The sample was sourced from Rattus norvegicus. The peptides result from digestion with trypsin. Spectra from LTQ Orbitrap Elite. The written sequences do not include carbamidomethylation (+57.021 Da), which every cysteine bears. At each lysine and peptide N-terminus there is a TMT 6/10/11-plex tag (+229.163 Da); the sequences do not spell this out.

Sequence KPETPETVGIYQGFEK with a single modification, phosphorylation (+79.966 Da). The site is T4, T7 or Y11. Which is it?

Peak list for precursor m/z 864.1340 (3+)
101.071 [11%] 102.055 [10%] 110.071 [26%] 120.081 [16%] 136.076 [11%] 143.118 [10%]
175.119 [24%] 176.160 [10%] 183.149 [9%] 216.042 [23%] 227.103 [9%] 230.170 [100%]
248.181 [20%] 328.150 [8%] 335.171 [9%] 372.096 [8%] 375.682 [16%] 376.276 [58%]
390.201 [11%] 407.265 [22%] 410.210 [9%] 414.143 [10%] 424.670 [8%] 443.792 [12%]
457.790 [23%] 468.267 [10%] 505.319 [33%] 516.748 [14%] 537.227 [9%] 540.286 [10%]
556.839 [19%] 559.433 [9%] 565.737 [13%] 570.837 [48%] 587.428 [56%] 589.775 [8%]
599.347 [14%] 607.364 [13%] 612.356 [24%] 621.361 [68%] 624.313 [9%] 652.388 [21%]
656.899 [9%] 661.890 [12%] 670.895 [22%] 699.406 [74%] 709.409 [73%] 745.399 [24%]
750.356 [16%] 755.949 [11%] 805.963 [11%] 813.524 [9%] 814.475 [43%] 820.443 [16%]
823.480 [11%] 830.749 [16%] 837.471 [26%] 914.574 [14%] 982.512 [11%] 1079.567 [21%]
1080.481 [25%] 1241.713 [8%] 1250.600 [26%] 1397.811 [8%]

Take b(7)^2 at 621.361, b(9)^2 at 699.406 and y(8) at 1250.600: this evidence fits Y11 and not T7. When tested against b(6)^2 at 570.837, b(7)^2 at 621.361 and b(9)^2 at 699.406, the placement at Y11 holds and the placement at T4 does not. KPETPETVGIY(+79.97)QGFEK, with Y11 as the site.

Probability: 99%
Fragment ions:
* 376.276 = y(1)
* 505.319 = y(2)
* 652.388 = y(3)
* 709.409 = y(4)
* 837.471 = y(5)
* 1250.600 = y(8)
* 587.428 = b(1)
* 813.524 = b(3)
* 407.265 = b(3)^2
* 914.574 = b(4)
* 457.790 = b(4)^2
* 570.837 = b(6)^2
* 1241.713 = b(7)
* 621.361 = b(7)^2
* 670.895 = b(8)^2
* 1397.811 = b(9)
* 699.406 = b(9)^2
* 755.949 = b(10)^2
* 820.443 = y(5)-NH3
* 612.356 = b(7)-H2O^2
* 661.890 = b(8)-H2O^2
* 559.433 = a(1)
* 227.103 = internal-PE
* 328.150 = internal-PET
* 372.096 = internal-Y(+79.97)Q
* 414.143 = internal-GIY(+79.97)
* 101.071 = imm(Q)
* 102.055 = imm(E)
* 120.081 = imm(F)
* 136.076 = imm(Y)
* 216.042 = imm(Y(ph))
* 230.170 = tag ion